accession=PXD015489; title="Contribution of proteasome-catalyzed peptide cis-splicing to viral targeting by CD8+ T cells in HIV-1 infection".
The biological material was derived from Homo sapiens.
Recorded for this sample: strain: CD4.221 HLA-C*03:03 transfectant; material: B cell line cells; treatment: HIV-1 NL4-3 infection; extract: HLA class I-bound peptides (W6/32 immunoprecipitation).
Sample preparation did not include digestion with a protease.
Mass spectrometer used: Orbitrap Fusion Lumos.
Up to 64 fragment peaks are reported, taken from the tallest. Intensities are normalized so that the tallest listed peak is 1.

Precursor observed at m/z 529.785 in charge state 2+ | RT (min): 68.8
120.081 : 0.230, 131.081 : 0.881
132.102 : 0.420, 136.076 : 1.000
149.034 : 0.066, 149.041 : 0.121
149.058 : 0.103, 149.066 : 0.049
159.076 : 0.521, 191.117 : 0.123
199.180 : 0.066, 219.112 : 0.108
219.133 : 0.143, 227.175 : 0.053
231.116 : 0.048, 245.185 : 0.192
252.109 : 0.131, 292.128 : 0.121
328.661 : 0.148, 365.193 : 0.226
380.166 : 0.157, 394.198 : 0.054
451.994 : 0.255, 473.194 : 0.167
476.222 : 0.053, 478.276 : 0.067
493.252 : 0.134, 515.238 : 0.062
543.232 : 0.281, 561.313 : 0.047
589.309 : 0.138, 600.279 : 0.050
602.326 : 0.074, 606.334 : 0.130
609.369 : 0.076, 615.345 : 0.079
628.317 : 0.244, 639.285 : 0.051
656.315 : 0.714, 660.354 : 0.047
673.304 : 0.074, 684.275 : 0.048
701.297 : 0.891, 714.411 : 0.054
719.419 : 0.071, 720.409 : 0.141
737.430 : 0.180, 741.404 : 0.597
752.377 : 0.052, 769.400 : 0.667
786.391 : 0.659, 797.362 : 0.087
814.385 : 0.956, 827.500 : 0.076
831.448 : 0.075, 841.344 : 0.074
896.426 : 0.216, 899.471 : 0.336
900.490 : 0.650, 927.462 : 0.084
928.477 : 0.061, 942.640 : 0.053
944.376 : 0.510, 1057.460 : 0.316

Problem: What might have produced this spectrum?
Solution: SAYQNHLIL - 99%

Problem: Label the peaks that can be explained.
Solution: 132.102 -> y1, 245.185 -> y2, 609.369 -> y5, 737.430 -> y6, 900.490 -> y7, 159.076 -> b2, 701.297 -> b6, 814.385 -> b7, 927.462 -> b8, 227.175 -> y2-H2O, 720.409 -> y6-NH3, 684.275 -> b6-NH3, 797.362 -> b7-NH3, 131.081 -> a2, 673.304 -> a6, 786.391 -> a7, 899.471 -> a8, 252.109 -> internal NH, 292.128 -> internal YQ, 365.193 -> internal NHL, 380.166 -> internal QNH, 478.276 -> internal NHLI, 493.252 -> internal QNHL, 543.232 -> internal YQNH, 136.076 -> imm Y

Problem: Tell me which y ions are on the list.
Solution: y1, y2, y5, y6 and y7.